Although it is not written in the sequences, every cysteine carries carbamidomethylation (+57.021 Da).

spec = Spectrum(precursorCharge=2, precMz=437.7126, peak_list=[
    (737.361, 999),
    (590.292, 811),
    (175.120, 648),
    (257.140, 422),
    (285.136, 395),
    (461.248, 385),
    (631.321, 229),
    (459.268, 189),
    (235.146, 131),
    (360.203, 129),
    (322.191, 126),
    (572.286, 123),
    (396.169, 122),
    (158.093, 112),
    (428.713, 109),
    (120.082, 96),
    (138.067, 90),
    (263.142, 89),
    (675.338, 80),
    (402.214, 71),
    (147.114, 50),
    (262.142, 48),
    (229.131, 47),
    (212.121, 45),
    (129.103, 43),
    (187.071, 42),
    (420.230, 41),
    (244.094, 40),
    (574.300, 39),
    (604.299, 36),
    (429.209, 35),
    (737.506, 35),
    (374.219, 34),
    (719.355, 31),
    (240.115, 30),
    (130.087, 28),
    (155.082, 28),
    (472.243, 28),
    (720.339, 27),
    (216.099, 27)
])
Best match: HFESGAAR, 0.99
PTMs: none
Theoretical neutral mass: 873.4093 Da
Mass error: +1.5 ppm
Share of listed intensity explained: 72%
Bond coverage: 5 of 7
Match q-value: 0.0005
Measured neutral mass: 873.411 Da
Residues whose order the peaks leave open: G5-A7
Peaks accounted for: 175.120 = y1 | 374.219 = y4 | 461.248 = y5 | 590.292 = y6 | 737.361 = y7 | 285.136 = b2 | 158.093 = y1-NH3 | 229.131 = y2-NH3 | 572.286 = y6-H2O | 719.355 = y7-H2O | 720.339 = y7-NH3 | 396.169 = b3-H2O | 257.140 = a2 | 428.713 = precursor-H2O++ | 216.099 = internal-SGA | 120.082 = immonium F

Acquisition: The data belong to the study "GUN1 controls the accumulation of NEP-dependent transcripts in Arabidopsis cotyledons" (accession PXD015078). Sample organism: Arabidopsis thaliana. Sample details: strain: Col-0; genotype: wild type; material: seedlings (cotyledons); treatment: none (no lincomycin); time: 6 days after sowing; extract: soluble protein fraction. Protease used: trypsin. What were the spectra measured on? Q Exactive.